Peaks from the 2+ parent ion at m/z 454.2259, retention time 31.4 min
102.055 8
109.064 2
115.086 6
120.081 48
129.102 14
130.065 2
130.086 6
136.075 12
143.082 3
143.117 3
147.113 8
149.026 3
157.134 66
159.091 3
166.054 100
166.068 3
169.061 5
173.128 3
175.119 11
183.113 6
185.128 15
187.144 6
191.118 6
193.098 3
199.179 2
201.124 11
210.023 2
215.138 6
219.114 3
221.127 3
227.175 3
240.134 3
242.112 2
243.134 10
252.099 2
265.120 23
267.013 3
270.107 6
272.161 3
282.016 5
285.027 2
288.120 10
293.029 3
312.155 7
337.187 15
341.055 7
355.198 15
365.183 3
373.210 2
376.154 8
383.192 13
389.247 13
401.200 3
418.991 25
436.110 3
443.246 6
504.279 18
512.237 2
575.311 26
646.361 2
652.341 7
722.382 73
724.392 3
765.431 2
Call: EGTLIEVM[Oxidation] (98%)
Elemental formula: C38H66N8O15S | Calculated monoisotopic mass: 906.4368 Da | Error: +0.5 ppm | Matched intensity: 28% | Cleavages seen: 4 of 7 | Organism: Bacillus subtilis | Measured neutral mass: 906.437 Da | Cleavage: one end was not made by the enzyme | Residues the ladder does not order: E1-T3, I5-E6
Fragment annotation:
mz,ion
102.055,a1
166.054,y1
169.061,b2-H2O
201.124,y2-CH4SO
265.120,y2
270.107,b3-H2O
272.161,int. GTL
288.120,b3
373.210,a4
376.154,y3-H2O
383.192,b4-H2O
401.200,b4
724.392,b7-H2O

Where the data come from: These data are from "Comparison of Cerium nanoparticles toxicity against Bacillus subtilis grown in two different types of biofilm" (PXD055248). Species of origin: Bacillus subtilis. Sample conditions: strain: NCIB3610. Enzymatic digestion was performed using trypsin. The instrument used was Q Exactive.